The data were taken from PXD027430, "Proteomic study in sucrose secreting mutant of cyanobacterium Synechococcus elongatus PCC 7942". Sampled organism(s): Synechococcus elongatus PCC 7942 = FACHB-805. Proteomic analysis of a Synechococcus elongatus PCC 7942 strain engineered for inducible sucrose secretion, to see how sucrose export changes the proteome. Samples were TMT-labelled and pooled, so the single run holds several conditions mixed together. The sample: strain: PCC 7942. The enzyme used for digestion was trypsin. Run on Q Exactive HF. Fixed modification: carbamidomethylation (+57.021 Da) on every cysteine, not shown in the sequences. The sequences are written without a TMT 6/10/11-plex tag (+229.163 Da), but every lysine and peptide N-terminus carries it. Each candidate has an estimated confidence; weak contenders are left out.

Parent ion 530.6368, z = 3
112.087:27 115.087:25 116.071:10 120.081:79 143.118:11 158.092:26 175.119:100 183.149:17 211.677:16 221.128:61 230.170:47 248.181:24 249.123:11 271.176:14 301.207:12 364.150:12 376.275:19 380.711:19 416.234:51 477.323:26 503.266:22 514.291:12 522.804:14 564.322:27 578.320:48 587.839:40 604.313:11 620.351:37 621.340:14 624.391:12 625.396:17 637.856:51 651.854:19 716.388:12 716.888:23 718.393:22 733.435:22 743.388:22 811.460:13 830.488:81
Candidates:
- ADSTRPLGQFLR | 99%
Mods: only the fixed ones
Matched intensity: 61%
Bonds covered: 11 of 11
Organism: Synechococcus elongatus
Order not shown by the fragments: none
Peak annotations:
112.087 27 imm R-NH3
115.087 25 unknown
116.071 10 unknown
120.081 79 imm F
143.118 11 unknown
158.092 26 y1-NH3
175.119 100 y1
183.149 17 unknown
211.677 16 unknown
221.128 61 unknown
230.170 47 cleaved tag
248.181 24 unknown
249.123 11 unknown
271.176 14 y2-NH3
301.207 12 b1
364.150 12 unknown
376.275 19 unknown
380.711 19 b5(2+)
416.234 51 b2
477.323 26 unknown
503.266 22 b3
514.291 12 b8(2+)
522.804 14 unknown
564.322 27 unknown
578.320 48 b9(2+)
587.839 40 y10(2+)
604.313 11 b4
620.351 37 y5
621.340 14 unknown
624.391 12 unknown
625.396 17 unknown
637.856 51 unknown
651.854 19 b10(2+)
716.388 12 unknown
716.888 23 unknown
718.393 22 unknown
733.435 22 y6
743.388 22 b5-NH3
811.460 13 unknown
830.488 81 y7